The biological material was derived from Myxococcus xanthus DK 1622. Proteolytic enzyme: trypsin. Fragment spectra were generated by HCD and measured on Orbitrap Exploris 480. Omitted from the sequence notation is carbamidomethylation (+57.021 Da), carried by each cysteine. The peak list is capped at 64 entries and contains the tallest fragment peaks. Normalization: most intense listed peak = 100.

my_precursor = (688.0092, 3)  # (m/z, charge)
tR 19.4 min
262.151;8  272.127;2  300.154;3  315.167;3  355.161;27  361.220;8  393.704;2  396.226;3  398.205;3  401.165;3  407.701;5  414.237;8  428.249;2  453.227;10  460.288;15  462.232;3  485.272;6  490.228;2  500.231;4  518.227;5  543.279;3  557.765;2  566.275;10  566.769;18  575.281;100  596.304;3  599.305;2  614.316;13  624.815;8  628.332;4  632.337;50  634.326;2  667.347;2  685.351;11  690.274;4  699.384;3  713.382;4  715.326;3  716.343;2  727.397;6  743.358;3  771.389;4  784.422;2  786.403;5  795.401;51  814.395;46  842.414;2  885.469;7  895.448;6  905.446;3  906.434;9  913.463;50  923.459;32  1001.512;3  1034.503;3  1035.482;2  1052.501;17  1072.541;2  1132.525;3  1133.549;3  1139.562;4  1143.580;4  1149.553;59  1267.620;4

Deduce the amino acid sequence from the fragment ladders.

The precursor has m/z 688.0092 and charge 3+, which gives a neutral mass of 2061.006 Da.

y ions read from the C-terminal end; the starting point is water plus a proton (19.018):
y2 262.151: +243.133 = a gap that may be D + K, or R + S (this step gives no order)
y3 361.220: +99.069 = V
y4 460.288: +99.068 = V
y6 632.337: +172.049 = a gap that may be D + G (this step gives no order)
y7 795.401: +163.064 = Y
y8 923.459: +128.058 = Q
y9 1052.501: +129.042 = E
y10 1149.553: +97.052 = P
Interval from the last y ion to the full peptide (MH+): 912.46 = a gap, left open

b series, N-terminal residue first, counted from a proton (1.007):
b ion 315.167: +314.160 = a gap that may be K + W (this step gives no order)
b ion 414.237: +99.070 = V
b ion 485.272: +71.035 = A
b ion 614.316: +129.044 = E
b ion 685.351: +71.035 = A
b ion 814.395: +129.044 = E
b ion 913.463: +99.068 = V
b ion 1139.562: +226.099 = a gap that may be E + P (this step gives no order)
b ion 1267.620: +128.058 = Q

These steps get as far as [314.160]VAEAEVPEQY[172.049]VV[243.133], leaving the gaps open.

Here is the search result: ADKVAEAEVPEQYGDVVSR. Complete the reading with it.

Gap 314.160 -> ADK (314.159)
Gap 172.049 -> GD (172.048)
Gap 243.133 -> SR (243.133)
Peptide mass: 2061.001 Da (calculated).

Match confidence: high
Peak annotations: y2 262.15, AEA internal 272.13, VAE internal 300.15, b3 315.17, PEQ internal 355.16, y3 361.22, b4-H2O 396.23, y7++ 398.21, AEAE internal 401.17, b8++ 407.70, b4 414.24, KVAE internal 428.25, y8-H2O++ 453.23, y4 460.29, y8++ 462.23, b5 485.27, PEQY internal 518.23, y10-H2O++ 566.28, y10-NH3++ 566.77, y10++ 575.28, b6-H2O 596.30, b6 614.32, y11++ 624.82, y6 632.34, b7-H2O 667.35, b7 685.35, PEQYGD internal 690.27, y13-NH3++ 716.34, a8 786.40, y7 795.40, b8 814.40, a9 885.47, b9-H2O 895.45, y8-H2O 905.45, y8-NH3 906.43, b9 913.46, y8 923.46, y9-NH3 1035.48, y9 1052.50, y10-NH3 1132.53, b11 1139.56, y10 1149.55, b12 1267.62